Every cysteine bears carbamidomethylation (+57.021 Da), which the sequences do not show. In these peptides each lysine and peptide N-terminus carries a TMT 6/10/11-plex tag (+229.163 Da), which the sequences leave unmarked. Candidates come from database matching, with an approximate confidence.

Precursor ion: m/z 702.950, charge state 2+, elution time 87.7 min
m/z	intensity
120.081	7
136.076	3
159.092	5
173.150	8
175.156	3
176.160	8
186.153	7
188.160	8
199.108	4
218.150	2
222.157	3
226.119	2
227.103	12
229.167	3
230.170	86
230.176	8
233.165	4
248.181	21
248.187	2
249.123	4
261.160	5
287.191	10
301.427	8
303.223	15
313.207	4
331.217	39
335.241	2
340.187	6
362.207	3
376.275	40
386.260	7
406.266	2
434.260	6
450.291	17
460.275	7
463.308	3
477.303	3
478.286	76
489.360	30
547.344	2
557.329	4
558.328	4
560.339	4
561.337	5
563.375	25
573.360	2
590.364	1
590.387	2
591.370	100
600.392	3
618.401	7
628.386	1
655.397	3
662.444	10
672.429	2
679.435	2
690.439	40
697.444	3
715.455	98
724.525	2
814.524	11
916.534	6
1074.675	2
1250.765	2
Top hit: TFLVPEIK
How sure: 99%
Next best: -
Formula: C62[13C]8H115N11[15N]2O16 | Theoretical neutral mass: 1403.8794 Da | Backbone bonds with an ion: 7 of 7 | Measured neutral mass: 1403.885 Da | Order not fixed by the main ion series: none
Identified fragments:
m/z 120.081: Imm-F
m/z 199.108: int(PE-CO)
m/z 227.103: int(PE)
m/z 230.170: intact tag
m/z 233.165: int(FL-CO)
m/z 261.160: int(FL)
m/z 303.223: a1
m/z 331.217: b1
m/z 340.187: int(PEI)
m/z 376.275: y1
m/z 450.291: a2
m/z 460.275: b2-H2O
m/z 478.286: b2
m/z 489.360: y2
m/z 563.375: a3
m/z 573.360: b3-H2O
m/z 591.370: b3
m/z 600.392: y3-H2O
m/z 618.401: y3
m/z 662.444: a4
m/z 672.429: b4-H2O
m/z 690.439: b4
m/z 697.444: y4-H2O
m/z 715.455: y4
m/z 814.524: y5
m/z 916.534: b6
m/z 1074.675: y7

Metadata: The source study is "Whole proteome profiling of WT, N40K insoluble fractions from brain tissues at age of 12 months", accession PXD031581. The sample comes from Mus musculus. Recorded for this sample: run type: fraction series; material: hippocampus; time: 12 months of age; extract: RIPA-insoluble fraction (8 M urea, 2% SDS); tmt mix: wild type and N40K transgenic; fraction: 30. Proteins were cut into peptides with trypsin. Data were collected with HCD fragmentation on Q Exactive HF.